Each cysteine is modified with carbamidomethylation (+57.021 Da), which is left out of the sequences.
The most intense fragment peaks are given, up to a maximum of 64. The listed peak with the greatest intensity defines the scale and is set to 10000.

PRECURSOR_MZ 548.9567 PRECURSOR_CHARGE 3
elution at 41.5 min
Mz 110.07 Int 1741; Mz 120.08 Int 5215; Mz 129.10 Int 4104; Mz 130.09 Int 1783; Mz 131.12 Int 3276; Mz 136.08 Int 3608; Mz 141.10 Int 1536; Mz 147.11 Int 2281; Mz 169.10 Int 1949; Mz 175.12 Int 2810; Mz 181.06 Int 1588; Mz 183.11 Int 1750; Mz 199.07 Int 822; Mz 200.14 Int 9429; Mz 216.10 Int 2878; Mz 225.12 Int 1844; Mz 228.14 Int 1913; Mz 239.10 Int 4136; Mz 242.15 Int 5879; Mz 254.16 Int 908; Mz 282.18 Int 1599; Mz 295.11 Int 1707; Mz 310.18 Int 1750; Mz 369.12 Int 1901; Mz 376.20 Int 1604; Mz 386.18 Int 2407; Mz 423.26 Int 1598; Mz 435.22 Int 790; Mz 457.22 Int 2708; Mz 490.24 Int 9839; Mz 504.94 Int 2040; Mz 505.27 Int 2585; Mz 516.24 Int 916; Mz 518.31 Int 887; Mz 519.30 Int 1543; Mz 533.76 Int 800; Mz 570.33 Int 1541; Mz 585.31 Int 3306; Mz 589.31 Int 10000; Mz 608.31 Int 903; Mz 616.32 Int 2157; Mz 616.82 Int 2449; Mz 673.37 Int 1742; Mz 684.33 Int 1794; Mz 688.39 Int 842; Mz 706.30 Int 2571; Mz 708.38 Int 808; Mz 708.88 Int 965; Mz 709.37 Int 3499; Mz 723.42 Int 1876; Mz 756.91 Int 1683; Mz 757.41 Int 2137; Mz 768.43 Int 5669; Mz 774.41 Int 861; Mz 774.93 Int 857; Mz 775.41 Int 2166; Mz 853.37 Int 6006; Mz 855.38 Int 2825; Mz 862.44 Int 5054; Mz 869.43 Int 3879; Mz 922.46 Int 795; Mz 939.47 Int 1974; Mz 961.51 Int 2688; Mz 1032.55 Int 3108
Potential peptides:
1. NITFHAVSSVVNNSR [99%]
Calculated mass: 1643.8380 Da
Backbone bonds with an ion: 10 of 14
Protein: Abasic site processing protein HMCES (HMCES, Q96FZ2)
Location: 246-260
Observed mass: 1643.848 Da
Peak labels:
- y1, 175.12
- y3, 376.20
- y4, 490.24
- y5, 589.31
- y7, 775.41
- y8, 862.44
- y9, 961.51
- y10, 1032.55
- y11 2+, 585.31
- y13 2+, 709.37
- b2, 228.14
- y7-H2O, 757.41
- y14-H2O 2+, 756.91
- b9-H2O, 939.47
- a2, 200.14
- internal TFH, 386.18
- internal TFHA, 457.22
- H immonium, 110.07
- F immonium, 120.08

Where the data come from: Material from Homo sapiens was analysed. Method used for fragmentation: HCD.